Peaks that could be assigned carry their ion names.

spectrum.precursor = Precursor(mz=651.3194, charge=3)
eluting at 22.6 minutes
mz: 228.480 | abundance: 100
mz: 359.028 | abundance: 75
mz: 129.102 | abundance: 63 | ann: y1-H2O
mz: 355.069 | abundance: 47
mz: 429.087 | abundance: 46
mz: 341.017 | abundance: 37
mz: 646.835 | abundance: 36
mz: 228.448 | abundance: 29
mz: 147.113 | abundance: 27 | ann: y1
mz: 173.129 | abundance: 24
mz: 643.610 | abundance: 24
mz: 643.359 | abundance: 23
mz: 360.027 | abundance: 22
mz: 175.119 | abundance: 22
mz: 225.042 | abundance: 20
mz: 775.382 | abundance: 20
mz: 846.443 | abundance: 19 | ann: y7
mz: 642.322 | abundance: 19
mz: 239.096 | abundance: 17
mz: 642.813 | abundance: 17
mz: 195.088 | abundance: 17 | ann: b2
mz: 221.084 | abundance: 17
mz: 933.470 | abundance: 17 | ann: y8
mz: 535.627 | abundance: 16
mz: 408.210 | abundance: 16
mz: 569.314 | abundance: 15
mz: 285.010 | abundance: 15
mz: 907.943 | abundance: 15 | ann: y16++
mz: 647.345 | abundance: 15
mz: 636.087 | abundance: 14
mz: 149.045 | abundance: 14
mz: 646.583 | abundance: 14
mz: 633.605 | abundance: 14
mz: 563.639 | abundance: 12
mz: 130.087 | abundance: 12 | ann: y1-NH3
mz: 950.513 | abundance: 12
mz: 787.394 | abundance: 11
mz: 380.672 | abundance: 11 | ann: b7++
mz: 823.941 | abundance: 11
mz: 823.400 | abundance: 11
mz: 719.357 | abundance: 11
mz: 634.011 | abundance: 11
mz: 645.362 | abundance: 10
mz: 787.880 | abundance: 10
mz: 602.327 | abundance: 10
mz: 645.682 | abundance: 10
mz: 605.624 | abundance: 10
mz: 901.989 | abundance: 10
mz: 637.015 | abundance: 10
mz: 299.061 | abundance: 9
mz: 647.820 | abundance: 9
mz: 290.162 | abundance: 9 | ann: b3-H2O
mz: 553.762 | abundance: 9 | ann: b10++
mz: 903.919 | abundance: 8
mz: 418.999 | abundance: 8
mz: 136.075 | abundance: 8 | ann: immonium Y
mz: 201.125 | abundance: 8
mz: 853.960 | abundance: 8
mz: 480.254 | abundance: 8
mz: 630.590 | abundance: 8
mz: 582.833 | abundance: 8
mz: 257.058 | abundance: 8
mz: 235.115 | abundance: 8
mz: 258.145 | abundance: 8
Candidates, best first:
1) HGLAHDEMKSPREPGYK 0.90
PTMs: none | Theoretical neutral mass: 1950.9370 Da | Mass error: -0.3 ppm | Explained intensity: 17% | Cleavages seen: 6 of 16 | Protein: Thyroid hormone receptor-associated protein 3 (THRAP3, Q9Y2W1) | Species: Homo sapiens | Stretches of unproven order: L3-E7, M8-K9, P11-Y16

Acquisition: The material is from Homo sapiens. Sample conditions: strain: HEK-293T; material: nuclear extract; extract: mNeonGreen-Trap immunoprecipitation. The sample was digested using trypsin. Instrument used: Orbitrap Exploris 480. Fragmentation used: HCD.